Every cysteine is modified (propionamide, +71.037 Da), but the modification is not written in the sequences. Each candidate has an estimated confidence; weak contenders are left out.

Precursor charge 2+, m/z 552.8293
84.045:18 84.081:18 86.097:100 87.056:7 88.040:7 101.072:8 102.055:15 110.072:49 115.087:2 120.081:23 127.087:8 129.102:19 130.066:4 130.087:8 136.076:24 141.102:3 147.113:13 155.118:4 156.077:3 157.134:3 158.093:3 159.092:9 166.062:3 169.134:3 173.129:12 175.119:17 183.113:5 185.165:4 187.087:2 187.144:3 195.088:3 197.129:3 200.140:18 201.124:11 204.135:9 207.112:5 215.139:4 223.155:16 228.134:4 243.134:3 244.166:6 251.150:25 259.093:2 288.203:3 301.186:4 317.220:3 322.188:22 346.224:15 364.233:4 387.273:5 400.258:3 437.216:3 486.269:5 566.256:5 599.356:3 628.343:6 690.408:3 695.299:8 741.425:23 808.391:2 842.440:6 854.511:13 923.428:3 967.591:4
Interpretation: HLLPAADVLR
Probability correct: 0.99
Chemical formula: C50H85N15O13 | Calculated mass: 1103.6451 Da | Error: -1.0 ppm | Share of listed intensity explained: 44% | Cleavages seen: 6 of 9
Peak labels: {"86.097": "imm. L/I", "110.072": "imm. H", "251.150": "b2+", "741.425": "y7+", "175.119": "y1+", "223.155": "a2+", "346.224": "b3-H2O+", "854.511": "y8+", "88.040": "imm. D", "387.273": "y3+", "967.591": "y9+", "364.233": "b3+", "288.203": "y2+", "158.093": "y1-NH3+"}

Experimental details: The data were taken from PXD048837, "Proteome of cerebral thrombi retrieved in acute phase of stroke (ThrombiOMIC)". This one is from Homo sapiens. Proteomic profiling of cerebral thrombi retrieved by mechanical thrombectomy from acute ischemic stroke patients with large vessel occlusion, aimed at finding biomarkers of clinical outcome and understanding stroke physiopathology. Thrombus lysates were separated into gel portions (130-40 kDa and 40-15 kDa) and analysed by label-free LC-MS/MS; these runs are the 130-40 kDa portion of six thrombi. Sample conditions: material: cerebral thrombus; clinical group: acute ischemic stroke with large vessel occlusion; treatment: mechanical thrombectomy; extract: gel portion 130-40 kDa, in-gel tryptic digest. The enzyme used for digestion was trypsin. Recorded with HCD fragmentation (instrument: Q Exactive).